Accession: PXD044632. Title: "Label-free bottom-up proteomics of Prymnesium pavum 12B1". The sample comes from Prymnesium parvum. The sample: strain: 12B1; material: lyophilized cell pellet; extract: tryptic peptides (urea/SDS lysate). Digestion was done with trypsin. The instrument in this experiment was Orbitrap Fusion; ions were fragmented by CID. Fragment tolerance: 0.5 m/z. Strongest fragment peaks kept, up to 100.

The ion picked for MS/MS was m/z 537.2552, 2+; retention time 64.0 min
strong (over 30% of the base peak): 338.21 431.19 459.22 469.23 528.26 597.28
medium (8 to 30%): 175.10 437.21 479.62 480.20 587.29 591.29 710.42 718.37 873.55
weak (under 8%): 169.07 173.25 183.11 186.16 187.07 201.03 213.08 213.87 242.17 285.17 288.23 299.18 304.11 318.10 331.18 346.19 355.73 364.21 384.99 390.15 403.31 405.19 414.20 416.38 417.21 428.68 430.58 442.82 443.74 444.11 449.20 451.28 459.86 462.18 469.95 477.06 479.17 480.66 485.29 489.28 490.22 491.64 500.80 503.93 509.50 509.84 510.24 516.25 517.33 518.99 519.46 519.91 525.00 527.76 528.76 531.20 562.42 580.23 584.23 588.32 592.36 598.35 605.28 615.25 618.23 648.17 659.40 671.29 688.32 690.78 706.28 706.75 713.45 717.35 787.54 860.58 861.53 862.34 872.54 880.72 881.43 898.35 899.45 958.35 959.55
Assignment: EAYIQMYR (confidence 0.99)
Modified residues: none
Explained intensity: 56%
Cleavages seen: 6 of 7
From protein: PSI-F (AB1Y20_001392, A0AB34KCF5)
Location: 114-121
Taxon: Prymnesium parvum
Observed mass: 1072.496 Da
Stretches of unproven order: E1-A2
Peak labels:
175.10 → y_1
183.11 → b_2-H2O
201.03 → b_2
338.21 → y_2
346.19 → b_3-H2O
364.21 → b_3
437.21 → y_6²⁺
451.28 → y_3-H2O
459.22 → b_4-H2O
469.23 → y_3
528.26 → precursor-H2O²⁺
580.23 → y_4-NH3
587.29 → b_5-H2O
597.28 → y_4
598.35 → y_4+i
605.28 → b_5
710.42 → y_5
718.37 → b_6-H2O
873.55 → y_6
881.43 → b_7-H2O